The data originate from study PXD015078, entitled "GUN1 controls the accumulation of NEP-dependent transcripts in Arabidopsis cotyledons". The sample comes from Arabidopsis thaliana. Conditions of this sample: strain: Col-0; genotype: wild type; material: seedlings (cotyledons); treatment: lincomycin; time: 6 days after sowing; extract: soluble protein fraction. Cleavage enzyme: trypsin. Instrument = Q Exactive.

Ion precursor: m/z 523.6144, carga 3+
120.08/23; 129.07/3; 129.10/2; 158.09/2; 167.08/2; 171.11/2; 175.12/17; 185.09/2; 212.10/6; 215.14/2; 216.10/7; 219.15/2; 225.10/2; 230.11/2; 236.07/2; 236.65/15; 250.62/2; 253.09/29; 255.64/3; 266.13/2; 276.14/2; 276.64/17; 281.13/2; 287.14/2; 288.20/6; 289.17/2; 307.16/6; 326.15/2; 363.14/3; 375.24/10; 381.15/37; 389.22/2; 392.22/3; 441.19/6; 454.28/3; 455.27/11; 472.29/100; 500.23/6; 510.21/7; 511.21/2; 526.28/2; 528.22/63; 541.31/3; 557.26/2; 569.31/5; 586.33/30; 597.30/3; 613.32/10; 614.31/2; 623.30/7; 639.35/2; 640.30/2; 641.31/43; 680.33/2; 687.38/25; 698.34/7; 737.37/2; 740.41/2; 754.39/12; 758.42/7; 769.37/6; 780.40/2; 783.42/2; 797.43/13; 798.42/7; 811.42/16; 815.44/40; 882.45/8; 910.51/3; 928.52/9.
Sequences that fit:
#1 DHQFILGATNPSLR (confident, 99%)
Mods: none; Calculated mass: 1567.8107 Da; Bond coverage: 12 of 13; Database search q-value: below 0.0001; Neutral mass: 1567.821 Da
Annotation: [(472.29, "y_4"), (528.22, "b_4"), (641.31, "b_5"), (815.44, "y_8"), (381.15, "b_3"), (586.33, "y_5"), (253.09, "b_2"), (687.38, "y_6"), (120.08, "imm. F"), (175.12, "y_1"), (811.42, "b_7"), (236.65, "y_4++"), (797.43, "y_8-H2O"), (754.39, "b_6"), (455.27, "y_4-NH3"), (375.24, "y_3"), (613.32, "a_5"), (928.52, "y_9"), (882.45, "b_8"), (216.10, "internal TN"), (798.42, "y_8-NH3"), (510.21, "b_4-H2O"), (758.42, "y_7"), (623.30, "b_5-H2O"), (500.23, "a_4"), (212.10, "internal NP"), (288.20, "y_2"), (569.31, "y_5-NH3"), (363.14, "b_3-H2O"), (129.07, "internal GA"), (910.51, "y_9-H2O"), (454.28, "y_4-H2O"), (266.13, "internal HQ"), (526.28, "internal HQFI"), (740.41, "y_7-H2O"), (158.09, "y_1-NH3"), (737.37, "b_6-NH3"), (171.11, "internal LG"), (230.11, "internal GAT"), (287.14, "internal ATN"), (783.42, "a_7"), (185.09, "internal PS"), (225.10, "a_2"), (276.14, "internal QF"), (167.08, "internal PS-H2O")]